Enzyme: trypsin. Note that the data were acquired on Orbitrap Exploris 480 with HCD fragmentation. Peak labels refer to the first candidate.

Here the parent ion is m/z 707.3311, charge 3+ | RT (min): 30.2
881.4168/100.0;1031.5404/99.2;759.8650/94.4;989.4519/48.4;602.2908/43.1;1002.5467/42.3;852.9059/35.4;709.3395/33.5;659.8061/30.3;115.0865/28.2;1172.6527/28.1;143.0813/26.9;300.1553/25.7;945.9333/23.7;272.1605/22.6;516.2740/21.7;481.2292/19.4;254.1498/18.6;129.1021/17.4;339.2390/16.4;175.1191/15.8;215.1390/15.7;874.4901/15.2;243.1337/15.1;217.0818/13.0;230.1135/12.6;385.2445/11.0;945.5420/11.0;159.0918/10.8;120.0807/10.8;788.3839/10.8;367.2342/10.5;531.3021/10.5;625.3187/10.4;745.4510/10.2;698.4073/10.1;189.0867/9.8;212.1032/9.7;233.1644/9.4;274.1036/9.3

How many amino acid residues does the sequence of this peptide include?
It has 19 residues.

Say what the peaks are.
[(175.1191, "y1 +R"), (531.3021, "y4 +RAE"), (481.2292, "y8^2+"), (602.2908, "y10^2+ +IE"), (659.8061, "y11^2+ +D"), (709.3395, "y12^2+ +V"), (759.8650, "y13^2+ +T"), (852.9059, "y14^2+ +W"), (881.4168, "y15^2+ +G"), (945.9333, "y16^2+ +E"), (989.4519, "y17^2+ +S"), (143.0813, "b2 +AA"), (230.1135, "b3 +S"), (212.1032, "b3-H2O"), (115.0865, "a2"), (189.0867, "internal-SE-CO"), (217.0818, "internal-SE"), (274.1036, "internal-SEG"), (159.0918, "imm W")]

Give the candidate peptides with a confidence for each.
AASEGWTVDIESPMDRAER (0.99)
Likely also present: IEGLGAEADLVTVK (2+), giving b2 243.1337, b3 300.1553, y8 874.4901, y10 1002.5467, y12 1172.6527